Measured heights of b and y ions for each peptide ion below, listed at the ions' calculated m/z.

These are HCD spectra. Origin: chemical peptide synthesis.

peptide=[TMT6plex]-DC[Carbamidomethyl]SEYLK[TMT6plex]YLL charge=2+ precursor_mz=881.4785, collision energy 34
- 345.197;41 b1
- 505.228;11 b2
- 592.260;11 b3
- 677.857;98 b7^2
- 721.302;48 b4
- 759.389;100 b8^2
- 765.507;28 y4
- 815.931;57 b9^2
- 878.591;6 y5
- 884.366;46 b5
- 997.450;34 b6
- 1041.655;16 y6
- 1257.729;6 y8
- 1417.760;8 y9

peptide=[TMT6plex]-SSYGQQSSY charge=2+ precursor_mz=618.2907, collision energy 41
- 182.081;49 y1
- 269.113;21 y2
- 317.202;17 b1
- 404.234;70 b2
- 567.298;100 b3
- 624.319;99 b4
- 752.378;86 b5
- 880.436;14 b6

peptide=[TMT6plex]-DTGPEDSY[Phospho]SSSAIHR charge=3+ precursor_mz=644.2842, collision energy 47
- 175.119;64 y1
- 312.178;21 y2
- 345.197;22 b1
- 425.262;10 y3
- 446.245;21 b2
- 496.299;9 y4
- 503.266;100 b3
- 583.331;15 y5
- 600.319;5 b4
- 670.363;13 y6
- 729.362;16 b5
- 757.395;16 y7
- 844.389;25 b6
- 931.421;6 b7

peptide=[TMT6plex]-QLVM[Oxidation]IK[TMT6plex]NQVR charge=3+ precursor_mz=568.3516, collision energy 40
- 175.119;91 y1
- 274.187;7 y2
- 358.229;100 b1
- 402.246;7 y3
- 437.277;9 y5^2
- 471.313;99 b2
- 493.819;14 y6^2
- 516.289;14 y4
- 570.381;62 b3
- 594.383;6 b6^2
- 616.871;1 y8^2
- 651.404;7 b7^2
- 673.413;2 y9^2
- 715.434;7 b8^2
- 717.417;11 b4
- 764.968;2 b9^2
- 830.501;5 b5
- 873.547;10 y5
- 986.631;7 y6

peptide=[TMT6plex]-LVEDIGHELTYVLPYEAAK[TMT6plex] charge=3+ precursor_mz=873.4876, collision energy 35
- 343.254;11 b1
- 376.276;31 y1
- 442.323;4 b2
- 447.313;17 y2
- 454.258;3 y6^2
- 497.282;38 b7^2
- 518.350;21 y3
- 561.803;76 b8^2
- 571.365;4 b3
- 618.345;28 b9^2
- 647.393;18 y4
- 668.869;21 b10^2
- 686.392;32 b4
- 750.401;13 b11^2
- 799.476;13 b5
- 799.935;5 b12^2
- 810.456;15 y5
- 856.498;42 b6
- 907.509;100 y6
- 993.557;6 b7
- 1020.593;22 y7
- 1119.661;7 y8
- 1122.599;6 b8
- 1235.683;2 b9
- 1282.724;4 y9
- 1383.772;3 y10
- 1499.794;1 b11

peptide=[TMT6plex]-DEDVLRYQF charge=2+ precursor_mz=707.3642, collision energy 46
- 166.086;5 y1
- 345.197;11 b1
- 474.240;7 b2
- 479.264;4 b6^2
- 589.267;100 b3
- 613.309;4 y4
- 688.335;34 b4
- 726.393;2 y5
- 801.419;11 b5
- 825.462;14 y6
- 940.489;8 y7
- 1069.531;6 y8

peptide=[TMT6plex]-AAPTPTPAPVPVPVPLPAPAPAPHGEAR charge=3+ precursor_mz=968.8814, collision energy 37
- 175.119;10 y1
- 246.156;7 y2
- 285.143;2 y5^2
- 301.207;16 b1
- 333.670;13 y6^2
- 372.244;43 b2
- 417.714;34 y8^2
- 432.220;5 y4
- 453.233;6 y9^2
- 469.297;5 b3
- 501.759;33 y10^2
- 537.278;9 y11^2
- 570.345;62 b4
- 585.804;23 y12^2
- 642.346;4 y13^2
- 666.332;21 y6
- 690.873;6 y14^2
- 737.369;5 y7
- 768.445;81 b6
- 788.933;3 y16^2
- 834.422;48 y8
- 865.498;3 b7
- 905.459;9 y9
- 936.535;69 b8
- 1002.512;69 y10
- 1033.588;6 b9
- 1073.549;12 y11
- 1132.656;52 b10
- 1170.601;100 y12
- 1283.686;10 y13
- 1328.778;17 b12
- 1380.738;90 y14
- 1479.807;5 y15
- 1524.899;3 b14
- 1576.859;46 y16
- 1772.981;14 y18

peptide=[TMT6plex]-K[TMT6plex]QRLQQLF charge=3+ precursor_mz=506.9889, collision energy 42
- 166.086;70 y1
- 279.170;11 y2
- 294.218;33 b1^2
- 358.247;25 b2^2
- 436.298;22 b3^2
- 492.840;52 b4^2
- 556.869;100 b5^2
- 587.428;8 b1
- 620.898;43 b6^2
- 932.531;5 y7
- 1112.730;3 b5

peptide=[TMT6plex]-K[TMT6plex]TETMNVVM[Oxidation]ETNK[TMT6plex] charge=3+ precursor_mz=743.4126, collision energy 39
- 376.276;13 y1
- 409.263;10 b3^2
- 459.787;15 b4^2
- 490.319;12 y2
- 525.307;19 b5^2
- 582.328;100 b6^2
- 587.428;3 b1
- 591.366;17 y3
- 631.863;37 b7^2
- 681.397;14 b8^2
- 720.409;13 y4
- 754.914;1 b9^2
- 817.518;3 b3
- 867.444;5 y5
- 918.566;3 b4
- 966.513;2 y6
- 1049.607;2 b5
- 1163.649;8 b6
- 1262.718;2 b7

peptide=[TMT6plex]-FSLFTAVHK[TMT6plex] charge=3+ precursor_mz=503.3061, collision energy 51
- 257.171;25 y2^2
- 376.276;76 y1
- 377.239;36 b1
- 464.271;100 b2
- 466.282;1 y6^2
- 513.335;29 y2
- 577.355;64 b3
- 612.403;4 y3
- 683.440;2 y4
- 724.423;28 b4
- 825.471;7 b5

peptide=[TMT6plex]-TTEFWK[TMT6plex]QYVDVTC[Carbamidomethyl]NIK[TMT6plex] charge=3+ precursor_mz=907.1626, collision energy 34
- 331.218;14 b1
- 376.276;76 y1
- 432.266;5 b2
- 489.360;27 y2
- 561.308;15 b3
- 603.403;12 y3
- 626.361;26 b6^2
- 690.390;33 b7^2
- 708.377;12 b4
- 763.433;19 y4
- 771.922;41 b8^2
- 821.456;31 b9^2
- 864.481;31 y5
- 878.969;100 b10^2
- 894.456;7 b5
- 913.516;7 y11^2
- 928.503;23 b11^2
- 963.549;30 y6
- 979.027;9 b12^2
- 1006.556;7 y12^2
- 1059.042;2 b13^2
- 1078.576;18 y7
- 1080.090;6 y13^2
- 1116.064;10 b14^2
- 1144.611;2 y14^2
- 1172.606;7 b15^2
- 1177.645;9 y8
- 1340.708;4 y9
- 1468.767;3 y10

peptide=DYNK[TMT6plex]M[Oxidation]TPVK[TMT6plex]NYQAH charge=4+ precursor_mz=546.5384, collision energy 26
- 156.077;21 y1
- 227.114;6 y2
- 279.098;10 b2
- 355.172;4 y3
- 375.703;17 b4^2
- 393.140;4 b3
- 395.891;6 y8^3
- 449.221;6 b5^2
- 495.272;4 y6^2
- 499.744;6 b6^2
- 544.806;4 y7^2
- 593.333;100 y8^2
- 597.671;12 y11^3
- 635.685;15 y12^3
- 643.856;21 y9^2
- 717.374;21 y10^2
- 750.398;6 b4

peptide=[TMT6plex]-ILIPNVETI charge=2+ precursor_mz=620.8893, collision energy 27
- 132.102;9 y1
- 233.150;56 y2
- 343.254;3 b1
- 362.192;6 y3
- 456.338;9 b2
- 569.422;100 b3
- 666.475;1 b4
- 672.356;8 y6
- 780.518;61 b5
- 879.586;32 b6
- 1008.629;40 b7
- 1109.677;2 b8